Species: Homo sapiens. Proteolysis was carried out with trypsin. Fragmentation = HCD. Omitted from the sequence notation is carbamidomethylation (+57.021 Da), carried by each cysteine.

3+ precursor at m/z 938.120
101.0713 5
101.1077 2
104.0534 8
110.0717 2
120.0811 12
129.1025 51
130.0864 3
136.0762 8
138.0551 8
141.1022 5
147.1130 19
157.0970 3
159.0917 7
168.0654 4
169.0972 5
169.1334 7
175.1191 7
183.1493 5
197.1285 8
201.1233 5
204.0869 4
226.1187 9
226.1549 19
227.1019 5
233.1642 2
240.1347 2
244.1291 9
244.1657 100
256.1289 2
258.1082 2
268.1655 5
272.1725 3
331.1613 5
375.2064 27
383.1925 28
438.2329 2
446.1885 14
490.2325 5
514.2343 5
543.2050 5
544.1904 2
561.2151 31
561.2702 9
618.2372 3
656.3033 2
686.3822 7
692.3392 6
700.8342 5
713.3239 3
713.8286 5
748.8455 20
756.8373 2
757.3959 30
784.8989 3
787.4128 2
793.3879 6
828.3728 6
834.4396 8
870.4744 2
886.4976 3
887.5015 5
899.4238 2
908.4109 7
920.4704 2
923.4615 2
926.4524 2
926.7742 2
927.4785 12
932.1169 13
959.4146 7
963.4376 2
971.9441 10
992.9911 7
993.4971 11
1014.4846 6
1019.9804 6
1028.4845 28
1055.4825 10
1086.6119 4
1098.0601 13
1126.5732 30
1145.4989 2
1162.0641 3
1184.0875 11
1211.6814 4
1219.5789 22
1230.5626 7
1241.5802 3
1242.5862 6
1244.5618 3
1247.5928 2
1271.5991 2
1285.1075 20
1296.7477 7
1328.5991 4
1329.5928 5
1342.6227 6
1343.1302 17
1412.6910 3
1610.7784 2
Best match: KDSDDGPIMWVRPGEQMIPVADMPK, confident
Theoretical neutral mass: 2811.3394 Da
Matched intensity: 75%
Backbone bonds with an ion: 18 of 24
From protein: Lysine-specific demethylase RSBN1L (RSBN1L, Q6PCB5)
Residues: 511-535
Order not shown by the fragments: P7-I8, P13-M17, P19-V20
Annotated peaks: Imm-Q = 101.0713 | a1 = 101.1077 | Imm-M = 104.0534 | y1-H2O = 129.1025 | y1-NH3 = 130.0864 | y1 = 147.1130 | Imm-W = 159.0917 | internal PV-CO = 169.1334 | internal PV = 197.1285 | b2-H2O = 226.1187 | y2-H2O = 226.1549 | b2-NH3 = 227.1019 | b2 = 244.1291 | y2 = 244.1657 | internal EQ = 258.1082 | internal GPI = 268.1655 | b3 = 331.1613 | y3 = 375.2064 | internal DGPI = 383.1925 | b4 = 446.1885 | y4 = 490.2325 | internal PVADM = 514.2343 | b5-H2O = 543.2050 | b5-NH3 = 544.1904 | b5 = 561.2151 | y5 = 561.2702 | b6 = 618.2372 | internal PGEQMI = 656.3033 | b12++ = 700.8342 | y7 = 757.3959 | y14++ = 784.8989 | b8 = 828.3728 | y15++ = 834.4396 | y8 = 870.4744 | y16++ = 927.4785 | p-H2O+++ = 932.1169 | b9 = 959.4146 | b17-NH3++ = 963.4376 | b17++ = 971.9441 | y17++ = 992.9911 | y17++ iso1 = 993.4971 | b18-NH3++ = 1019.9804 | b18++ = 1028.4845 | y19++ = 1098.0601 | y20++ = 1126.5732 | b10 = 1145.4989 | b21++ = 1162.0641 | y21++ = 1184.0875 | b22++ = 1219.5789 | b11 = 1244.5618 | b23++ = 1285.1075 | y24++ = 1342.6227 | y24++ iso1 = 1343.1302 | y13 = 1412.6910